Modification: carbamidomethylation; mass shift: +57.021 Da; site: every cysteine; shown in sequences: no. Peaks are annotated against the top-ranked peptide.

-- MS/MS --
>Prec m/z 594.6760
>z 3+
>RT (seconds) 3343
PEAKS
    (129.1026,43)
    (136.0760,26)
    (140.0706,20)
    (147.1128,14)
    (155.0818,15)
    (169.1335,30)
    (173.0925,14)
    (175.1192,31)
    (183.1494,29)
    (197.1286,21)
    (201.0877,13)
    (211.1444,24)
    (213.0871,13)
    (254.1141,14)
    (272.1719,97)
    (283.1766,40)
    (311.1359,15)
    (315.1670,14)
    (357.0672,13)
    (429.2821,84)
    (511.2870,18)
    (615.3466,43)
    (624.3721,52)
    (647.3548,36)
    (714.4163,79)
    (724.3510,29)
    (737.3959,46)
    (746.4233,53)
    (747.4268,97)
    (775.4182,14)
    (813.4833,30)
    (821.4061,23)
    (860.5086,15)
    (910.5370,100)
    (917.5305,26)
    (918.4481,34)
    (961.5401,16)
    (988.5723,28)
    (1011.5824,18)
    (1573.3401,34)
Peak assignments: 147.1128 is y1 +K, 429.2821 is y4 +PGK, 615.3466 is y6 +GE, 714.4163 is y7 +V, 813.4833 is y8 +V, 910.5370 is y9 +P, 1011.5824 is y10 +T, 211.1444 is b2 +PL, 511.2870 is b5 +VSN, 624.3721 is b6 +L, 129.1026 is y1-H2O, 183.1494 is a2, 283.1766 is int(PGK), 315.1670 is int(SNL)
Ranked matches: {"PLVSNLFTPVVGEPGKK": "99%"}
Modified residues: none
Molecular formula: C83H136N20O23
Monoisotopic mass: 1781.0087 Da
Error: -1.4 ppm
Matched intensity: 43%
Cleavage: one end was not made by the enzyme

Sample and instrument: Material from Schistosoma mansoni was analysed. Protein digestion was performed with trypsin.